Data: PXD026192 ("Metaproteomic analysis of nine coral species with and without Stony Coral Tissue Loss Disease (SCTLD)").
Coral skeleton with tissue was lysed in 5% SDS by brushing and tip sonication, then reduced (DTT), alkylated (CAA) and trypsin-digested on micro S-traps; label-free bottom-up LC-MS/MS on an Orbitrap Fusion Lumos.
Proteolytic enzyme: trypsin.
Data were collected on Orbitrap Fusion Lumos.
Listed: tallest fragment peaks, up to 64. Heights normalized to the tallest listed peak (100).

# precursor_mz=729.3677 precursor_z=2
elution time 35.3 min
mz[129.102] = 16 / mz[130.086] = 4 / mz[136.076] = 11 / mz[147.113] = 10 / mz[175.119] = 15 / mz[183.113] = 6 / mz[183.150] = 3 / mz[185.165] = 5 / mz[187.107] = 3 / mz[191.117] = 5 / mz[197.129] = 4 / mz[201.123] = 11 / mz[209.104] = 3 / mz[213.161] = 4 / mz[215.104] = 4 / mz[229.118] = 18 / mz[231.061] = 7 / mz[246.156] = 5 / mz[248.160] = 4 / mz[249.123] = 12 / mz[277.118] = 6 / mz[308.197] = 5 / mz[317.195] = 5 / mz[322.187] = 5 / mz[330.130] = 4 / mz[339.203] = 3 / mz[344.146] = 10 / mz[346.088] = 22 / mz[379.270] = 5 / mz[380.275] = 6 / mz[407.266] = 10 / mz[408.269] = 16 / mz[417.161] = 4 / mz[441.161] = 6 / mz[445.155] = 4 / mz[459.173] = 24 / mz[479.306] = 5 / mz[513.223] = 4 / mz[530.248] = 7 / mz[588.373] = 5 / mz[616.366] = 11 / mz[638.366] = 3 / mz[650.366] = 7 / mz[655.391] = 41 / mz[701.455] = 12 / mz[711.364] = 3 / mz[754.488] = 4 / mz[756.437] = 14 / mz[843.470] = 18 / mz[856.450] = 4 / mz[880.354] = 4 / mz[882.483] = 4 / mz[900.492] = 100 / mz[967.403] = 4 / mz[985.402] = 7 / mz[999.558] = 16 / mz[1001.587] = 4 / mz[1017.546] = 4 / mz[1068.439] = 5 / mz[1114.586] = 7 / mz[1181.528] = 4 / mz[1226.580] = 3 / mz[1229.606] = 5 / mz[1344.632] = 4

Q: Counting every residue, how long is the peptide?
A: 14 amino acid residues.

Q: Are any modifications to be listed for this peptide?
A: Yes, report deamidation on N2 and deamidation on N3.

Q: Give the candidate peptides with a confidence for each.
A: LN(+0.98)N(+0.98)DVGSTPIQAAR - 0.99

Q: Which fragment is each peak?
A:
175.119  y1
187.107  internal DV-CO
201.123  a2
215.104  internal DV
229.118  b2
231.061  internal N(+0.98)N(+0.98)
246.156  y2
317.195  y3
330.130  internal N(+0.98)DV
339.203  internal PIQ
344.146  b3
346.088  internal N(+0.98)N(+0.98)D
441.161  b4-H2O
445.155  internal N(+0.98)N(+0.98)DV
459.173  b4
638.366  y6-NH3
655.391  y6
756.437  y7
843.470  y8
882.483  y9-H2O
900.492  y9
999.558  y10
1114.586  y11
1229.606  y12
1344.632  y13